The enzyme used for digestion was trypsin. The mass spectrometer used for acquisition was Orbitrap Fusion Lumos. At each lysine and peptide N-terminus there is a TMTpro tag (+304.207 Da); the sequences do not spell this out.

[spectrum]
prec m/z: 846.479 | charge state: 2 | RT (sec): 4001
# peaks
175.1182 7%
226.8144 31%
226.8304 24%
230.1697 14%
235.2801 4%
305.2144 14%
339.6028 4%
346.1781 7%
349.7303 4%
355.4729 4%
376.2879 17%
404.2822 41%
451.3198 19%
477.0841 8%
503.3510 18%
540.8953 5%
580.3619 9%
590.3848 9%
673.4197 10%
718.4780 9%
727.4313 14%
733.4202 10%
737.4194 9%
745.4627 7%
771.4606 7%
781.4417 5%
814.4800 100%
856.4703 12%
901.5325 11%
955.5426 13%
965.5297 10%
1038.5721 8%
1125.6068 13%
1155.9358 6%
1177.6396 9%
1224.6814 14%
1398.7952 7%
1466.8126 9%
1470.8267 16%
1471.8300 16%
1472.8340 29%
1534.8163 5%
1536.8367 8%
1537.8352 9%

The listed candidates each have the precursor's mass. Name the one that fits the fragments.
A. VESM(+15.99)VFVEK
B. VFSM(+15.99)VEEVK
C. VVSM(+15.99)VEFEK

C fits best. b and y ions matched in the spectrum: 3 for A, 2 for B and 10 for C.

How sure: high, 99%
Labelled peaks: precursor-64(2+) = 814.48; b(1) = 404.28; y(1) = 451.32; b(2) = 503.35; a(1) = 376.29; tag ion = 305.21; y(8)-64 = 1224.68; y(3) = 727.43; y(5) = 955.54; y(7)-64 = 1125.61; y(4) = 856.47; b(6)-64 = 901.53; b(6) = 965.53; b(4)-64 = 673.42; y(2) = 580.36; b(4) = 737.42; b(3) = 590.38; b(8)-64 = 1177.64; y(6)-64 = 1038.57